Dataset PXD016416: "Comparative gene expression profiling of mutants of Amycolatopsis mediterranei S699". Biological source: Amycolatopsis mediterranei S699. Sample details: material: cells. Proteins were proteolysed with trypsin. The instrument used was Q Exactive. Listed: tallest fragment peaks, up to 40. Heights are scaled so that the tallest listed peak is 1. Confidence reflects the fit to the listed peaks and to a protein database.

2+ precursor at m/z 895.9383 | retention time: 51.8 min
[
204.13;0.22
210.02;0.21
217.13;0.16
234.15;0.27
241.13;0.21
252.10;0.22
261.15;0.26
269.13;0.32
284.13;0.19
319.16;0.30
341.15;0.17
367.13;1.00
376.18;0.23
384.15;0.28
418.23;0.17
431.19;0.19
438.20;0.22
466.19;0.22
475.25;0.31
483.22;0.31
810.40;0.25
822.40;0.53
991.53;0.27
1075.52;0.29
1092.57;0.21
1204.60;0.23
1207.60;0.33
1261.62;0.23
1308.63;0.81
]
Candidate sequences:
* (cam)-NPDVTDTTSLEDLVSK, probability 50%
Precursor neutral mass: 1789.862 Da
Peak labels: 234.15 -> y2, 241.13 -> a2, 252.10 -> b2-NH3, 269.13 -> b2, 367.13 -> b3-NH3, 384.15 -> b3, 466.19 -> b4-NH3, 483.22 -> b4, 810.40 -> y15++, 991.53 -> y9, 1092.57 -> y10, 1207.60 -> y11, 1308.63 -> y12